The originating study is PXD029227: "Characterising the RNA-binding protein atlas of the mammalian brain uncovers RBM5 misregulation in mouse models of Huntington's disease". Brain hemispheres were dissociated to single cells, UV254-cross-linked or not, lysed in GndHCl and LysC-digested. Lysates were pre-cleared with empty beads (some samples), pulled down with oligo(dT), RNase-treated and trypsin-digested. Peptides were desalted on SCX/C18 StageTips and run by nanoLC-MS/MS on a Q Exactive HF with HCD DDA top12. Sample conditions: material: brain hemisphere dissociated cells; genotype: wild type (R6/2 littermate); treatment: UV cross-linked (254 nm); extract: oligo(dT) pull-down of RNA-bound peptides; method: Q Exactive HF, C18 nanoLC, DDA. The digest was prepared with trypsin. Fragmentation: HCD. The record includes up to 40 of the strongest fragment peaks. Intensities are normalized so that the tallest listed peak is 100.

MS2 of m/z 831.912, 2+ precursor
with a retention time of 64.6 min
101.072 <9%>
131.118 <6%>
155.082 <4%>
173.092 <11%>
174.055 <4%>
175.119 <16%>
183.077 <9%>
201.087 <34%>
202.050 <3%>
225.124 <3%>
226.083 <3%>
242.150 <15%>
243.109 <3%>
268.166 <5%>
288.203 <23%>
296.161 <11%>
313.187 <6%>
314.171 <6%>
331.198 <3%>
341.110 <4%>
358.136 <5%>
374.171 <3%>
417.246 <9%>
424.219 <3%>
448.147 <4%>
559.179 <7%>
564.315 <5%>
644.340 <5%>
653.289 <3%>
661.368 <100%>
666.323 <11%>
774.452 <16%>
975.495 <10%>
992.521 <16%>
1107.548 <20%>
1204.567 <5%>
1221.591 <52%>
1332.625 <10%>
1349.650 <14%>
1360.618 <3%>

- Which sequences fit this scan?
  EALQNDW(diox)LPFELR, 90%

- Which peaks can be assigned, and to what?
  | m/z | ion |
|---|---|
| 175.119 | y1 |
| 288.203 | y2 |
| 417.246 | y3 |
| 564.315 | y4 |
| 661.368 | y5 |
| 774.452 | y6 |
| 992.521 | y7 |
| 1107.548 | y8 |
| 1221.591 | y9 |
| 1349.650 | y10 |
| 201.087 | b2 |
| 314.171 | b3 |
| 644.340 | y5-NH3 |
| 975.495 | y7-NH3 |
| 1204.567 | y9-NH3 |
| 1332.625 | y10-NH3 |
| 666.323 | y10-H2O++ |
| 183.077 | b2-H2O |
| 296.161 | b3-H2O |
| 424.219 | b4-H2O |
| 653.289 | b6-H2O |
| 173.092 | a2 |
| 242.150 | internal-LQ |
| 243.109 | internal-QN |
| 313.187 | internal-ALQ |
| 358.136 | internal-QND |
| 374.171 | internal-PFE |
| 448.147 | internal-NDW(diox) |
| 101.072 | imm(Q) |

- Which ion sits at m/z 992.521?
  m/z 992.521 corresponds to y7, i.e. the last 7 residues (WLPFELR), charge 1+.

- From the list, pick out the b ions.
  b2 and b3.

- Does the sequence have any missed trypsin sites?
  Missed cleavages: none.

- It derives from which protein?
  UBX domain-containing protein 6 (Ubxn6, Q99PL6), residues 368 to 380.